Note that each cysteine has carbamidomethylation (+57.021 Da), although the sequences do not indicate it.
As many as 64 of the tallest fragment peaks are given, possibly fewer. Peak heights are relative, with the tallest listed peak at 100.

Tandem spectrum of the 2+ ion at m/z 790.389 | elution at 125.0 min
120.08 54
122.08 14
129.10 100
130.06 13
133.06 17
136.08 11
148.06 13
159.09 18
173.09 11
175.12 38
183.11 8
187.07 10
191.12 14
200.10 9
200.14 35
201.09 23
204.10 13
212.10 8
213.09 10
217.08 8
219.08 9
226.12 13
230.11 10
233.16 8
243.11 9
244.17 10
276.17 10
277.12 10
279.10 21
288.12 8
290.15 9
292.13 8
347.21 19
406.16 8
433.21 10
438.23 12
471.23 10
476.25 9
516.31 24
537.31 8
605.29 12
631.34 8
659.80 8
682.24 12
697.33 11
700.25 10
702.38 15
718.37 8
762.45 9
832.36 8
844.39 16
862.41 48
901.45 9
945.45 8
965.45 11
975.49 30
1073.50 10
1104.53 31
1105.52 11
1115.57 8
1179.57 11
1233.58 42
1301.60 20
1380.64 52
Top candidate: AKFEEICADLIDR
Certainty: medium
Next best: AKFEELCADLIDR - very low
The I/L forms fit the peaks equally well.
Peak annotations (first sequence):
ion	m/z
imm(F)	120.08
y1	175.12
b2-17	183.11
AD internal	187.07
b2	200.14
FE internal	277.12
y2	290.15
b3	347.21
FEE internal	406.16
b4	476.25
y4	516.31
b5	605.29
y5	631.34
y6	702.38
b6	718.37
y7-18	844.39
y7	862.41
y8	975.49
y9	1104.53
y10	1233.58
y11	1380.64

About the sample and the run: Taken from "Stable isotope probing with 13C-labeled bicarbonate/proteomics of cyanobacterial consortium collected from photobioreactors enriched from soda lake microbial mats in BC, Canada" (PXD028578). Biological source: Phormidium sp. OSCR. Conditions of this sample: material: cell pellet; treatment: 13C-bicarbonate (2% 13C); setting: stirred photobioreactor, 16:8 h light:dark. The enzyme used for digestion was trypsin. These are HCD spectra acquired on Q Exactive.